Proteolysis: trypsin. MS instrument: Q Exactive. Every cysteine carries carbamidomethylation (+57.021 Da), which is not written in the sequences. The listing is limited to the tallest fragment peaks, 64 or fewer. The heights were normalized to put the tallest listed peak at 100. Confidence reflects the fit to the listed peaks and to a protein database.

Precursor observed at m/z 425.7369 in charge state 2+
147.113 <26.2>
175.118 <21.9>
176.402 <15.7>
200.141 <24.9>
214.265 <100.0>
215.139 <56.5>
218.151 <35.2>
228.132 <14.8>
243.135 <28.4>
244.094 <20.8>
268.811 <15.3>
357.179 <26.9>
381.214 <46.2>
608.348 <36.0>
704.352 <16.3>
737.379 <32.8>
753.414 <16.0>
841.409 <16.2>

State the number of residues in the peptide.
It has 7 residues.

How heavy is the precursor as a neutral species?
That works out to 849.459 Da: (m/z − 1.00728) × 2.

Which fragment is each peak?
147.113: y1 +K | 218.151: y2 +A | 381.214: y3 +Y | 608.348: y5 +NI | 737.379: y6 +E | 243.135: b2 +IE | 357.179: b3 +N | 704.352: b6 +IYA | 200.141: y2-H2O | 215.139: a2 | 244.094: EN internal

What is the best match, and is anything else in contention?
IENIYAK
Conf.: confident

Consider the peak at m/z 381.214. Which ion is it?
m/z 381.214 corresponds to y3, i.e. the last 3 residues (YAK), charge 1+.

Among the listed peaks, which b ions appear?
b2, b3 and b6.